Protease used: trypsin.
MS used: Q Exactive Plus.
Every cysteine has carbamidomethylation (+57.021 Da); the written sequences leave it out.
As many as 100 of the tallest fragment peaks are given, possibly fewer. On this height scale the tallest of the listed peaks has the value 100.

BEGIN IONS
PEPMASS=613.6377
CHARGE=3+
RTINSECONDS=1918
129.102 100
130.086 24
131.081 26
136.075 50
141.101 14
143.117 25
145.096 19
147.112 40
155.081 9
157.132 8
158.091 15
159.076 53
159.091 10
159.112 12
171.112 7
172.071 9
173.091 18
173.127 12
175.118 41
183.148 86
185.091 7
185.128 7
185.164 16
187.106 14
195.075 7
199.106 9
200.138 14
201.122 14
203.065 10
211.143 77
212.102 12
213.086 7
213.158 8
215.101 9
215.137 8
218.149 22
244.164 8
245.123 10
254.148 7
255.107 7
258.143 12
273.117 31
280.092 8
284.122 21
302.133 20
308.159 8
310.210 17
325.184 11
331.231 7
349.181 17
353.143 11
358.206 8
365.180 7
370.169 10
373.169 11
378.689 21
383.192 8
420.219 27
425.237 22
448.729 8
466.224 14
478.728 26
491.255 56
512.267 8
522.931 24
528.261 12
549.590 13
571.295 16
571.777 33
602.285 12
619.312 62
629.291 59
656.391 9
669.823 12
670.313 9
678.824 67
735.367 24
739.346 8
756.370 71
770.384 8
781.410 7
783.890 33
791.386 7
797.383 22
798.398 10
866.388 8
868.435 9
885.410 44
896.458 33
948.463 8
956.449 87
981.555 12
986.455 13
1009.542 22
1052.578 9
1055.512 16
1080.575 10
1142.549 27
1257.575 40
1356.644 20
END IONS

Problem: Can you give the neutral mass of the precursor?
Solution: 1837.891 Da, i.e. (m/z − 1.00728) × 3.

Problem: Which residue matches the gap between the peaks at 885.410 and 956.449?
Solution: The residue mass of alanine (A) is 71.037, which matches the gap of 71.039.

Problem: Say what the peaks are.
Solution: y1 +R (175.118), y3 +SS (349.181), y4 +A (420.219), y5 +A (491.255), y6 +Q (619.312), y7 +H (756.370), y7^2 (378.689), y8 +E (885.410), y9 +A (956.449), y9^2 (478.728), y10 +V (1055.512), y10^2 (528.261), y11 +S (1142.549), y11^2 (571.777), y12 +D (1257.575), y12^2 (629.291), y13 +V (1356.644), y13^2 (678.824), y14^2 +L (735.367), y15^2 +P (783.890), y15^3 (522.931), b2 +TG (159.076), b3 +N (273.117), b4 +P (370.169), y1-NH3 (158.091), y6-NH3 (602.285), y7-NH3 (739.346), y13-H2O^2 (669.823), y13-NH3^2 (670.313), b3-H2O (255.107), b4-NH3 (353.143), b5-NH3 (466.224), a2 (131.081), a3 (245.123), internal VA-CO (143.117), internal SV-CO (159.112), internal VA (171.112), internal GN (172.071), internal PL-CO (183.148), internal LV-CO (185.164), internal SV (187.106), internal DS (203.065), internal PL (211.143), internal NP (212.102), internal LV (213.158), internal VD (215.101), internal SVA (258.143), internal VDS-H2O (284.122), internal VDS (302.133), internal PLV (310.210), internal NPL (325.184), internal DSVA (373.169), internal PLVD (425.237), internal PLVDS (512.267)

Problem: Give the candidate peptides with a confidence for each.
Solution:
* TGNPLVDSVAEHQAASSR | near certain